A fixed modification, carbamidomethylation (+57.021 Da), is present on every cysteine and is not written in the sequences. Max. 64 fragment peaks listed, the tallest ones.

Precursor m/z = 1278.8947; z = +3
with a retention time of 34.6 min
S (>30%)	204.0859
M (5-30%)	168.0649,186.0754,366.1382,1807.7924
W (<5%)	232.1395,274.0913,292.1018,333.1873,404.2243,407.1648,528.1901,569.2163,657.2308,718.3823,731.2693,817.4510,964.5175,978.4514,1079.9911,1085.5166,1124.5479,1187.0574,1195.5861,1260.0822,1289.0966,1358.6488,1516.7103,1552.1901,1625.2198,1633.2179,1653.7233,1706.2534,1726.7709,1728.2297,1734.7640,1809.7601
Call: ITPNNNGTYACFVSNLATGR with an N-glycan of about 1664 Da, composition not settled, taking the precursor as the M+1 isotope peak (0.90)
Measured neutral mass: 3833.662 Da
Fragment ions:
168.0649  ox HexNAc-2H2O
186.0754  ox HexNAc-H2O
204.0859  ox HexNAc
232.1395  y2
333.1873  y3
366.1382  ox HexHexNAc
404.2243  y4
528.1901  ox Hex2HexNAc
718.3823  y7
817.4510  y8
964.5175  y9
978.4514  y18^2
1085.5166  Y0^2
1124.5479  y10
1187.0574  Y1^2
1195.5861  y11
1358.6488  y12
1516.7103  y14
1653.7233  b15

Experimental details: The digest was prepared with trypsin. Fragmented by HCD.